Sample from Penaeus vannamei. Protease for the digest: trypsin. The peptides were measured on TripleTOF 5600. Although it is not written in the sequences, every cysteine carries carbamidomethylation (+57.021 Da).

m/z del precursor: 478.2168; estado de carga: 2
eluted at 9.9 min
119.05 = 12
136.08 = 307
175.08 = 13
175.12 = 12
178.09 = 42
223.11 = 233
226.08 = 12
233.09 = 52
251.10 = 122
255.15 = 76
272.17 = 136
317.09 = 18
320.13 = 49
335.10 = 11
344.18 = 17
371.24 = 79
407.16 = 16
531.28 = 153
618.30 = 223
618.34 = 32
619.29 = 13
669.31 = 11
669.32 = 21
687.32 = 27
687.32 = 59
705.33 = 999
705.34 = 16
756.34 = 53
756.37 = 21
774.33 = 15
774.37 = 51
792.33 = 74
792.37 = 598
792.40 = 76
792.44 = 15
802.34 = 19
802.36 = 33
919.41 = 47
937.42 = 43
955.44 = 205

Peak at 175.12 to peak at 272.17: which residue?
The gap amounts to 97.05; the matching residue is proline (P) at residue mass 97.05.

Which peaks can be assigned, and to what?
175.12: y1 +R
272.17: y2 +P
371.24: y3 +V
531.28: y4 +C
618.30: y5 +S
705.33: y6 +S
792.37: y7 +S
251.10: b2 +YS
255.15: y2-NH3
687.32: y6-H2O
774.37: y7-H2O
233.09: b2-H2O
320.13: b3-H2O
407.16: b4-H2O
223.11: a2
955.44: parent
136.08: imm. Y

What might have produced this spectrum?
{"YSSSCVPR": "very strong, 99%"}

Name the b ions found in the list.
b2.